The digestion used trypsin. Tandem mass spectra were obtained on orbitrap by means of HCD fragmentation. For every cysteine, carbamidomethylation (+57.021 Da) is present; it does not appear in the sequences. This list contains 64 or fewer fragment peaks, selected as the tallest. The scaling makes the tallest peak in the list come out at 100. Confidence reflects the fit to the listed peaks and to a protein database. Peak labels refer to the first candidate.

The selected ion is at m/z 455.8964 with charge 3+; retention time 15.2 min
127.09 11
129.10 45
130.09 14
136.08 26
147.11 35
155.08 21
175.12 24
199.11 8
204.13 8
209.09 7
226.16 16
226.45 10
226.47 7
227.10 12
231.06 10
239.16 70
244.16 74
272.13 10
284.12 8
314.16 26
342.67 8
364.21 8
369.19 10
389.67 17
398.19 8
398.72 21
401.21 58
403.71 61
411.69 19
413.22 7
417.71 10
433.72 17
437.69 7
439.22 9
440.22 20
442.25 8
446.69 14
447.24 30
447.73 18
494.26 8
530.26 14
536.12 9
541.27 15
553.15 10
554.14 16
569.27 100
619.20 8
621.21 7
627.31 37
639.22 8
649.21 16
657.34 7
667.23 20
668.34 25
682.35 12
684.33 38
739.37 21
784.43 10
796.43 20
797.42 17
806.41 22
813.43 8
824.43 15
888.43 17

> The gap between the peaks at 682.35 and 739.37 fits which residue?
Difference 57.02, in line with glycine (G) (residue mass 57.02).

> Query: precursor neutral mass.
1364.667 Da, from (m/z − 1.00728) × 3.

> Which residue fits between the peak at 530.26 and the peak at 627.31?
Difference 97.05, in line with proline (P) (residue mass 97.05).

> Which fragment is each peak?
175.12 (y1 +R), 401.21 (y3 +PE), 530.26 (y4 +E), 627.31 (y5 +P), 314.16 (y5++), 684.33 (y6 +G), 342.67 (y6++), 797.42 (y7 +L), 272.13 (b2 +RD), 369.19 (b3 +P), 440.22 (b4 +A), 569.27 (b5 +E), 682.35 (b6 +L), 739.37 (b7 +G), 541.27 (a5)

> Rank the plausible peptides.
1. RDPAELGPEPER	confident

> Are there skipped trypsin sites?
Uncut after R1; total 1.

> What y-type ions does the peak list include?
y1, y3, y4, y5, y6 and y7.

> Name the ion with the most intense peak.
The ion at m/z 569.27 is b5, corresponding to the first 5 residues (RDPAE), charge 1+.